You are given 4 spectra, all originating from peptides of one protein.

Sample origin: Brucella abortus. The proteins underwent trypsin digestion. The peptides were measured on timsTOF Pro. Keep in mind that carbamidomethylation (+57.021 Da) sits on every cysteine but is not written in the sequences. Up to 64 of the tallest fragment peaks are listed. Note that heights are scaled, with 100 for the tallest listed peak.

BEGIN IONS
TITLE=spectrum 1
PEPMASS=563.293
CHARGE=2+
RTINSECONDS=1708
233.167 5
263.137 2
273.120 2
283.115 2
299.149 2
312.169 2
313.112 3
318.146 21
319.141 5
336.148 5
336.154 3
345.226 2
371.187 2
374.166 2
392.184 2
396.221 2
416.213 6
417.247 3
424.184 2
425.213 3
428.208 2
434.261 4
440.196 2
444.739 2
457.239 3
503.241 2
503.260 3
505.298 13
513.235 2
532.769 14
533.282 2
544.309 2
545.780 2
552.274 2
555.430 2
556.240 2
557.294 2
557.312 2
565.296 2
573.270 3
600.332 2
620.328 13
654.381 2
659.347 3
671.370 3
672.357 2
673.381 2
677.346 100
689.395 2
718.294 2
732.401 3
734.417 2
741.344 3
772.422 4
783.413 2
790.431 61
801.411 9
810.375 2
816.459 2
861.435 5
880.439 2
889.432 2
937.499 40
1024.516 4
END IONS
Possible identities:
  TSFIGDASLSK (0.99)
Interpreted peaks: b3-H2O+ = 318.146 | b3+ = 336.154 | y4+ = 434.261 | y5+ = 505.298 | y6+ = 620.328 | y7+ = 677.346 | y8-H2O+ = 772.422 | y8+ = 790.431 | y9+ = 937.499

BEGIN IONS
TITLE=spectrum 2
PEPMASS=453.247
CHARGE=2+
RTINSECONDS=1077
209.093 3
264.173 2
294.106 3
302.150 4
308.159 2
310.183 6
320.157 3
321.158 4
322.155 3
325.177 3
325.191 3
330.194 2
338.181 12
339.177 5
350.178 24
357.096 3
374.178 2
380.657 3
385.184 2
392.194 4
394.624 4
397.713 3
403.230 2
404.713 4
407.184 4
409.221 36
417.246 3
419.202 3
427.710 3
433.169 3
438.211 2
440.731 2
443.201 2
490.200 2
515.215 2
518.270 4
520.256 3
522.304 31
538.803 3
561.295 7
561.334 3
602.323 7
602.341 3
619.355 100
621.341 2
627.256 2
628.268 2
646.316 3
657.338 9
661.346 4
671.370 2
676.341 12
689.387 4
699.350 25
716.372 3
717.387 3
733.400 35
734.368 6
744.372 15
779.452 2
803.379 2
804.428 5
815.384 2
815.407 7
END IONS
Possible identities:
  TANPIAYR (0.99)
Interpreted peaks: y5++ = 310.183 | y2-NH3+ = 321.158 | y2+ = 338.181 | y3-NH3+ = 392.194 | y3+ = 409.221 | y4+ = 522.304 | y5-NH3+ = 602.323 | y5+ = 619.355 | y6-NH3+ = 716.372 | y6+ = 733.400 | y7+ = 804.428

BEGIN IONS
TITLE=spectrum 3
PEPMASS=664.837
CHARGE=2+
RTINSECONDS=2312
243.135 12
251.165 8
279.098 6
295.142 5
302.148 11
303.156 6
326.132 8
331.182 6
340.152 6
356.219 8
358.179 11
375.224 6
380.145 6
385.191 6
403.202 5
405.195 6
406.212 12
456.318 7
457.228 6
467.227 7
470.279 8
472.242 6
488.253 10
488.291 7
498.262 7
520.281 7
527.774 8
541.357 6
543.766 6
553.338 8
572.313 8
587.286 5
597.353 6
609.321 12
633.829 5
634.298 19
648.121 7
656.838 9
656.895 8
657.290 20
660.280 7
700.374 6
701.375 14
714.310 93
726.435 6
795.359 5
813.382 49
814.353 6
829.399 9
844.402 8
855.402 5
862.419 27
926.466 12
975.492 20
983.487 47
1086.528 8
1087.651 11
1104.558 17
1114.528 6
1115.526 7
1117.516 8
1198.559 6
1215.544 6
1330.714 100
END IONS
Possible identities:
  LTMGLVGTYDMK (0.99)
Interpreted peaks: int. TYD = 380.145 | b4-H2O+ = 385.191 | b4+ = 403.202 | y5+ = 657.290 | y6+ = 714.310 | y7+ = 813.382 | y8+ = 926.466 | y9+ = 983.487 | y10+ = 1114.528 | y10+ isotope = 1115.526 | y11-NH3+ = 1198.559

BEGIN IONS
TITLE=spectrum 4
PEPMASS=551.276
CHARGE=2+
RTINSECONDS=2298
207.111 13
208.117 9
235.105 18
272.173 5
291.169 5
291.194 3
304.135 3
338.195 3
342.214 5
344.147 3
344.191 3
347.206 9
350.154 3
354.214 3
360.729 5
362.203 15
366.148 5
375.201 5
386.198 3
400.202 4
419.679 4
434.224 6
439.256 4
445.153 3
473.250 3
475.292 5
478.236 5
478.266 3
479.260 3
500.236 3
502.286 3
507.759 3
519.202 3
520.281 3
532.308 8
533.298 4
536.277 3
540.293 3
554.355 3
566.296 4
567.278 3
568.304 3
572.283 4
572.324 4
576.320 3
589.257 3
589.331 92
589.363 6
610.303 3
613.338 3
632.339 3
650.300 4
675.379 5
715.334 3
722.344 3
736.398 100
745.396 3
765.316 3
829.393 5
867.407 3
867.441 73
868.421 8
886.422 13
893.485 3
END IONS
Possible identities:
  SFMFGGLASGK (0.99)
Interpreted peaks: a2+ = 207.111 | b2+ = 235.105 | y3+ = 291.169 | y4-H2O+ = 344.191 | y4+ = 362.203 | b3+ = 366.148 | int. FGGL = 375.201 | y9++ = 434.224 | y5+ = 475.292 | y10++ = 507.759 | y6+ = 532.308 | y7+ = 589.331 | b7-H2O+ = 722.344 | y8+ = 736.398 | y9+ = 867.441

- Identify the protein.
  3-phosphoshikimate 1-carboxyvinyltransferase (aroA, P0C100).

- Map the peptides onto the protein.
  SFMFGGLASGK (34-44), LTMGLVGTYDMK (105-116), TSFIGDASLSK (117-127), TANPIAYR (161-168).

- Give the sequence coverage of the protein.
  Of the 450 residues in the protein, the peptides cover 42, or 9%.